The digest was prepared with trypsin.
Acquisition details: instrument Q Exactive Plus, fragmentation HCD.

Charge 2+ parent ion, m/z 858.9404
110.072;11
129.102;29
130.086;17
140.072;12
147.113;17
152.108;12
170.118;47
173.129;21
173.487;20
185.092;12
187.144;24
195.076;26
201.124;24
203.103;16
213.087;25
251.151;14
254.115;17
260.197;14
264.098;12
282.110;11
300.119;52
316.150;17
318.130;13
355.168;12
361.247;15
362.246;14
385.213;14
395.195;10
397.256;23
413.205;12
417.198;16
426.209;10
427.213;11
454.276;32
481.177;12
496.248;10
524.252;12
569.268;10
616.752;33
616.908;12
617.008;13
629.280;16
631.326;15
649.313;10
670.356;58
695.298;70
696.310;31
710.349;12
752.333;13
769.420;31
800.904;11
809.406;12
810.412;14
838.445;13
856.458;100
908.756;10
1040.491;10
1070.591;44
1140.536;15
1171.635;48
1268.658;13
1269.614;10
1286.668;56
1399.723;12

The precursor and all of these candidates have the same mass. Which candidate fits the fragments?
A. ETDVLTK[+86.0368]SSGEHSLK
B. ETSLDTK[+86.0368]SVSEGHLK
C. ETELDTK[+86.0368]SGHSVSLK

Answer: B, ETSLDTK[+86.0368]SVSEGHLK. Number of matched b and y ions: 3 for A, 13 for B and 3 for C.

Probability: 90%
Assigned peaks: 856.458 y8; 670.356 y6; 1286.668 y11; 300.119 b3-H2O; 1171.635 y10; 1070.591 y9; 454.276 y4; 769.420 y7; 129.102 y1-H2O; 213.087 b2-H2O; 201.124 internal SL; 397.256 y3; 173.129 internal SL-CO; 316.150 internal SLD; 147.113 y1; 130.086 y1-NH3; 417.198 internal TSLD; 629.280 b6-H2O; 203.103 a2; 385.213 y7++; 260.197 y2; 251.151 internal HL; 838.445 y8-H2O; 318.130 b3; 1268.658 y11-H2O; 1399.723 y12; 413.205 b4-H2O; 110.072 imm. H; 1269.614 y11-NH3